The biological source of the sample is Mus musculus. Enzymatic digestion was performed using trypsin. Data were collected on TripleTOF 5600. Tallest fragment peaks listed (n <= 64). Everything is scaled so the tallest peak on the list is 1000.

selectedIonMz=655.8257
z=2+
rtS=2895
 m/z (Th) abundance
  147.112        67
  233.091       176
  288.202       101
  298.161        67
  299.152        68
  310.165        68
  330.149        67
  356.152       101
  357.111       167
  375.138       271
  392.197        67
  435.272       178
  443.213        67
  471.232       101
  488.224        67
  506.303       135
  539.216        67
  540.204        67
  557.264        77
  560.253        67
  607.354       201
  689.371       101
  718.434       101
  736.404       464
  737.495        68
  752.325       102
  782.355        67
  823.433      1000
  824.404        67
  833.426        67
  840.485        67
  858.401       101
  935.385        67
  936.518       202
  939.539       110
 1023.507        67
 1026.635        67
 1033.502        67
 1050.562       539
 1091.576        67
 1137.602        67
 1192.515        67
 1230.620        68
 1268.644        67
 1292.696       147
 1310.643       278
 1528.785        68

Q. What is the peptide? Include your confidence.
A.
  EMNLSETAFIR, 0.99

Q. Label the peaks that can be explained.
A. 823.433 -> y7; 1050.562 -> y9; 736.404 -> y6; 1310.643 -> parent; 375.138 -> b3; 936.518 -> y8; 607.354 -> y5; 435.272 -> y3; 506.303 -> y4; 288.202 -> y2; 488.224 -> b4

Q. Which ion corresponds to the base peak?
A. The ion y7 accounts for m/z 823.433: the last 7 residues (SETAFIR), charge 1+.

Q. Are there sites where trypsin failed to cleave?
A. No missed sites.

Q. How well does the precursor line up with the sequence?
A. Calculation gives m/z 655.8241, hence an error of +2.4 ppm.